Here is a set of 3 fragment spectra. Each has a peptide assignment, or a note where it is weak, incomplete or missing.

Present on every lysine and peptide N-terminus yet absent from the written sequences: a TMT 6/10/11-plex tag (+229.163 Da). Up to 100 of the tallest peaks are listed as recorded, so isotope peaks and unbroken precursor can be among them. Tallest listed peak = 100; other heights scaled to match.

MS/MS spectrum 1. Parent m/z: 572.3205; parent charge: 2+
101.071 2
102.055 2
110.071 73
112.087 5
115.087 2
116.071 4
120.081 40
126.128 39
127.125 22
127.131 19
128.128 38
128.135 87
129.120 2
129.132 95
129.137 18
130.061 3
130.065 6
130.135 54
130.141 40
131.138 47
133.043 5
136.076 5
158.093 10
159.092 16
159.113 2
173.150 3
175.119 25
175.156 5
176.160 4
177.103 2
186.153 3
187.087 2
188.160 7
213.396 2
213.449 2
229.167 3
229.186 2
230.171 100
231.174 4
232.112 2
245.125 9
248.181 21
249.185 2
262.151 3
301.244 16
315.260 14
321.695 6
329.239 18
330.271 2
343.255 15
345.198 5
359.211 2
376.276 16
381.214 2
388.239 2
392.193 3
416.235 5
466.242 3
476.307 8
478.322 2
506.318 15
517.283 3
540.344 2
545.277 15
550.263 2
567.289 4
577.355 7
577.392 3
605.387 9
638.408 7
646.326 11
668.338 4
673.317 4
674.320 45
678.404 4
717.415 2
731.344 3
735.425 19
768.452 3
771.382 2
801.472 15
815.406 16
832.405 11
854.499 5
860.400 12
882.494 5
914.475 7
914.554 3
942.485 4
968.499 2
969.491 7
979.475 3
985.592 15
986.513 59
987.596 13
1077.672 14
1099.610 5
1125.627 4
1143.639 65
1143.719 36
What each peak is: 112.087 immonium R-NH3, 120.081 immonium F, 126.128 reporter ion, 127.125 reporter ion, 127.131 reporter ion, 128.128 reporter ion, 128.135 reporter ion, 129.132 reporter ion, 129.137 reporter ion, 130.135 reporter ion, 130.141 reporter ion, 131.138 reporter ion, 158.093 y1-NH3, 175.119 y1, 230.171 intact tag, 231.174 intact tag isotope, 245.125 y2-NH3, 262.151 y2, 301.244 a1, 329.239 b1, 392.193 y3-NH3, 466.242 y4, 476.307 b2, 550.263 y5-NH3, 567.289 y5, 577.355 b3, 668.338 y6, 678.404 b4, 717.415 b5-H2O, 735.425 b5, 815.406 y7, 854.499 a6, 882.494 b6, 1143.639 prec
Shortlist:
#1 VFTTGFSR [0.95]
Precursor neutral mass: 1142.626 Da

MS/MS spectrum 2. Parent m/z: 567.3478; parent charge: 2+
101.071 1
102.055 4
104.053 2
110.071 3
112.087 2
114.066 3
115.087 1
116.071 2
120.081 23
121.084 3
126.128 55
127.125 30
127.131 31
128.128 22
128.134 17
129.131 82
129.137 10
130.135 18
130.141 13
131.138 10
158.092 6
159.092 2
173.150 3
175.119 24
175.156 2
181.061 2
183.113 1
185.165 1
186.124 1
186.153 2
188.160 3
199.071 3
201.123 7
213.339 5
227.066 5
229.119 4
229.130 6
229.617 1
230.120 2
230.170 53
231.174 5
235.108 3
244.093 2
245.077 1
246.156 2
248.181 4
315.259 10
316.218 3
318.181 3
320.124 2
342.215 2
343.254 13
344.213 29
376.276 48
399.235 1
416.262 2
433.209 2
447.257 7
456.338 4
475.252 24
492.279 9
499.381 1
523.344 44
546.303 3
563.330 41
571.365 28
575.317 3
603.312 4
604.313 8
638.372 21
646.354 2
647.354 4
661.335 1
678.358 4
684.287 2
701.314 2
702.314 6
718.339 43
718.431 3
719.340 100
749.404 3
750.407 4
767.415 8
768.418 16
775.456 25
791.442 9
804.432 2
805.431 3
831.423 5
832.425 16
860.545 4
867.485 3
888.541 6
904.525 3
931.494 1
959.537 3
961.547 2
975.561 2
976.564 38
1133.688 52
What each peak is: 112.087 immonium R-NH3, 120.081 immonium F, 121.084 immonium F isotope, 126.128 reporter ion, 127.125 reporter ion, 127.131 reporter ion, 128.128 reporter ion, 128.134 reporter ion, 129.131 reporter ion, 129.137 reporter ion, 130.135 reporter ion, 130.141 reporter ion, 131.138 reporter ion, 158.092 y1-NH3, 175.119 y1, 229.130 y2-NH3, 230.170 intact tag, 231.174 intact tag isotope, 246.156 y2, 315.259 a1, 318.181 int FGL, 320.124 int DFG, 342.215 y3-NH3, 343.254 b1, 399.235 y4-NH3, 416.262 y4, 433.209 int LDFG, 456.338 b2, 546.303 y5-NH3, 563.330 y5, 571.365 b3, 661.335 y6-NH3, 678.358 y6, 718.431 b4, 775.456 b5, 791.442 y7, 860.545 a6, 888.541 b6, 1133.688 prec
Shortlist:
#1 ILDFGLAR [0.60]
#2 LIDFGLAR [0.30]
Precursor neutral mass: 1132.681 Da

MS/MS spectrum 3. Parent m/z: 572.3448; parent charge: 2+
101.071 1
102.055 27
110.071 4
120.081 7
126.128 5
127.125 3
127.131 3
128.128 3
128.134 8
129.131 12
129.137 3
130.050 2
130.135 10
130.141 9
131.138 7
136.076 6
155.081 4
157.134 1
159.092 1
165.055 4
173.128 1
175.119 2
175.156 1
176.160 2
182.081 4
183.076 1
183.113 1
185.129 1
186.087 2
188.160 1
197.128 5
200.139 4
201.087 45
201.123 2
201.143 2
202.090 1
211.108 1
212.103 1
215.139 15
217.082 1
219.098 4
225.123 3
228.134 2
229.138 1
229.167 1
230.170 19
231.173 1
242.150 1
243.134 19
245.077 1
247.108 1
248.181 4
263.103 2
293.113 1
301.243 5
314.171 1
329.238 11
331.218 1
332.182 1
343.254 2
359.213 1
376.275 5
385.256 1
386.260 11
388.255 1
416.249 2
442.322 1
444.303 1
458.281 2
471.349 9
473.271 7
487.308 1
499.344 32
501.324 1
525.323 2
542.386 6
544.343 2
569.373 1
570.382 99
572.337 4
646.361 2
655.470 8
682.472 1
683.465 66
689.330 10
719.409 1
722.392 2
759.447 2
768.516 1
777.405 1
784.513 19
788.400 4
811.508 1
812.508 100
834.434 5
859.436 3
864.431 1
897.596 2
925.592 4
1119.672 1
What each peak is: 102.055 immonium E, 126.128 reporter ion, 127.125 reporter ion, 127.131 reporter ion, 128.128 reporter ion, 128.134 reporter ion, 129.131 reporter ion, 129.137 reporter ion, 130.135 reporter ion, 130.141 reporter ion, 131.138 reporter ion, 157.134 int LA-CO, 185.129 int LA, 201.087 y2-H2O, 202.090 y2-H2O isotope, 215.139 int LE-CO, 219.098 y2, 225.123 int LE-H2O, 230.170 intact tag, 231.173 intact tag isotope, 242.150 int GLA, 243.134 int LE, 301.243 a1, 314.171 y3-H2O, 329.238 b1, 332.182 y3, 386.260 b2, 471.349 a3, 499.344 b3, 542.386 a4, 570.382 b4, 655.470 a5, 683.465 b5, 784.513 a6, 812.508 b6, 897.596 a7, 925.592 b7
Shortlist:
#1 VGLALELEA [0.85]
Protein match: Non-selective voltage-gated ion channel VDAC2 (VDAC2, P45880); Taxon: Homo sapiens; Precursor neutral mass: 1142.675 Da

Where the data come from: The sample was sourced from Homo sapiens. Conditions of this sample: material: esophageal biopsy; multiplexed: Barrett's esophagus, paired adjacent normal and non-Barrett's control biopsies. Proteolysis: trypsin. The spectra were recorded on Q Exactive HF-X. Charge deconvolution was applied to those fragments whose charge was readable.